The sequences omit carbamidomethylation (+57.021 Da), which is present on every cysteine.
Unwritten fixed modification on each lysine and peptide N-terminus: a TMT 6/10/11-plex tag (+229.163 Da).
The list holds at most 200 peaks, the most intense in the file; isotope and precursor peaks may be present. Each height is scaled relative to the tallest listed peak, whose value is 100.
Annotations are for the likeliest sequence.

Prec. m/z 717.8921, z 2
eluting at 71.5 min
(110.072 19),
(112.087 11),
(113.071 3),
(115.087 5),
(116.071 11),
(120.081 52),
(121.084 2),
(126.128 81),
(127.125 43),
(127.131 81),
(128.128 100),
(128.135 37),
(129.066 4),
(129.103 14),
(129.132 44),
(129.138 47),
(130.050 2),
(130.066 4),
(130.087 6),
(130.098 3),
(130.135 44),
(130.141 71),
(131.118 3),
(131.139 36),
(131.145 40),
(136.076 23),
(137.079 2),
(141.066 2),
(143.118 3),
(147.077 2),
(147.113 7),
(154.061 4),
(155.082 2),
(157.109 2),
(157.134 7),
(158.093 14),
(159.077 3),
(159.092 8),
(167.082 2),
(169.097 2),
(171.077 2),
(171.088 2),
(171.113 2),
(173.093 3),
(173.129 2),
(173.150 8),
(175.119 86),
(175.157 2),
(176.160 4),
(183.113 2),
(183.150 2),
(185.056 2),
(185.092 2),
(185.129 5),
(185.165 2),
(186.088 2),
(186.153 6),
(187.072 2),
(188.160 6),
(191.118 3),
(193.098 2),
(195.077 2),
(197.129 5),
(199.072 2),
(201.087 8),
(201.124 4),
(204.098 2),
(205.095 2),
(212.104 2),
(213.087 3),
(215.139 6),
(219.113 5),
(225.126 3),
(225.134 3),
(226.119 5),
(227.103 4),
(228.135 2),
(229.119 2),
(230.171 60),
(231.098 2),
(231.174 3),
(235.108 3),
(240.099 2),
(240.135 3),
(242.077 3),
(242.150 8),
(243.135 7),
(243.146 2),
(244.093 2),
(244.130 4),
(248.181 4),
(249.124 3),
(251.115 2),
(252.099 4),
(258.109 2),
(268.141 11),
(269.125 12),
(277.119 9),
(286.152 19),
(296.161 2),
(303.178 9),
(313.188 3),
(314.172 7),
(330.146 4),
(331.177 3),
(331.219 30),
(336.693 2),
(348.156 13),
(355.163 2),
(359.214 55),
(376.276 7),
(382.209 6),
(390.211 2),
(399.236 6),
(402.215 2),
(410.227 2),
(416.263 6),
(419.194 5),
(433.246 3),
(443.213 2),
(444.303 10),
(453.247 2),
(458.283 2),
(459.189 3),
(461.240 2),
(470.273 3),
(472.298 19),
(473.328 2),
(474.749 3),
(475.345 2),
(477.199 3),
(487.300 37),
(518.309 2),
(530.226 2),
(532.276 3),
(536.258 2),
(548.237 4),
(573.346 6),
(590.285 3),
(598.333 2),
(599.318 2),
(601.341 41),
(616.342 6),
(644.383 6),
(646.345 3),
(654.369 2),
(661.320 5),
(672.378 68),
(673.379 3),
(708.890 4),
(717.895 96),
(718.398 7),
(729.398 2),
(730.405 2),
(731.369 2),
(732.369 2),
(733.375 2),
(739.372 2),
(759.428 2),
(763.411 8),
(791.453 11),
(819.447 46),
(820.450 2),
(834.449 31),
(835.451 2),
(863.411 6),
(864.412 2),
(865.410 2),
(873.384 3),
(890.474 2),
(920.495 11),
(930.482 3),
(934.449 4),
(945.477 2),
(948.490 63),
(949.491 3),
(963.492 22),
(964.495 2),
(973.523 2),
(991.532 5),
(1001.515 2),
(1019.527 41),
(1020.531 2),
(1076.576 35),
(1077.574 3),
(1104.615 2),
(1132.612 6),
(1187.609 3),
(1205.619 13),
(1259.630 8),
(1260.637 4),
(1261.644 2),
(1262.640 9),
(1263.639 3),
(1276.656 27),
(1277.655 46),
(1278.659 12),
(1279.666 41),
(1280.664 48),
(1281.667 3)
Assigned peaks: 112.087 = R-NH3 immonium, 120.081 = F immonium, 121.084 = F immonium 13C, 126.128 = tag reporter, 127.125 = tag reporter, 127.131 = tag reporter, 128.128 = tag reporter, 128.135 = tag reporter, 129.132 = tag reporter, 129.138 = tag reporter, 130.135 = tag reporter, 130.141 = tag reporter, 131.139 = tag reporter, 131.145 = tag reporter, 157.109 = y1-H2O+, 157.134 = int. AL-CO, 158.093 = y1-NH3+, 173.093 = int. EA-CO, 175.119 = y1+, 185.129 = int. AL, 191.118 = int. AF-CO, 201.087 = int. EA, 215.139 = int. IE-CO, 219.113 = int. AF, 225.126 = int. IE-H2O, 230.171 = tag ion, 231.174 = tag ion 13C, 242.150 = int. LQ, 243.135 = int. IE, 249.124 = int. FE-CO, 277.119 = int. FE, 286.152 = y2-NH3+, 296.161 = int. IEA-H2O, 303.178 = y2+, 313.188 = int. ALQ, 314.172 = int. IEA, 330.146 = int. EAF-H2O, 331.219 = a1+, 348.156 = int. EAF, 359.214 = b1+, 382.209 = y6++, 399.236 = y3-NH3+, 416.263 = y3+, 419.194 = int. AFEA, 444.303 = a2+, 461.240 = int. IEAF, 470.273 = y4-NH3+, 472.298 = b2+, 477.199 = int. EAFE, 487.300 = y4+, 573.346 = a3+, 598.333 = y5-H2O+, 599.318 = y5-NH3+, 601.341 = b3+, 616.342 = y5+, 644.383 = a4+, 654.369 = b4-H2O+, 672.378 = b4+, 673.379 = b4+ 13C, 708.890 = parent-H2O++, 717.895 = parent++, 718.398 = parent++ 13C, 763.411 = y6+, 791.453 = a5+, 819.447 = b5+, 820.450 = b5+ 13C, 834.449 = y7+, 835.451 = y7+ 13C, 920.495 = a6+, 930.482 = b6-H2O+, 945.477 = y8-H2O+, 948.490 = b6+, 949.491 = b6+ 13C, 963.492 = y8+, 964.495 = y8+ 13C, 991.532 = a7+, 1001.515 = b7-H2O+, 1019.527 = b7+, 1020.531 = b7+ 13C, 1076.576 = y9+, 1077.574 = y9+ 13C, 1104.615 = a8+, 1132.612 = b8+
Suggested sequence: EIEAFEALQR
Est. probability: 99%
Mods: only the fixed ones; Share of listed intensity explained: 74%; Bonds covered: 9 of 9; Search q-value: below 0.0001; Protein: ethanolamine-phosphate cytidylyltransferase (Pect, Q9VK25); Organism: Drosophila melanogaster

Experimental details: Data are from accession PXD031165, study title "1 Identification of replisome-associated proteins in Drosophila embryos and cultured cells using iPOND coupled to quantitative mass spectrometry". This one is from Drosophila melanogaster. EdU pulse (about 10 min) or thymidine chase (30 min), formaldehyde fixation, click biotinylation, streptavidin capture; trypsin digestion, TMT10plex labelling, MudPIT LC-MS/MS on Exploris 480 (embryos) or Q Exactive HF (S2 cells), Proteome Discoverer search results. Sample details: extract: iPOND streptavidin pull-down of EdU-labelled nascent chromatin; multiplexed conditions: EdU pulse and thymidine chase replicates. The proteins were cleaved with trypsin. The data were collected using HCD fragmentation.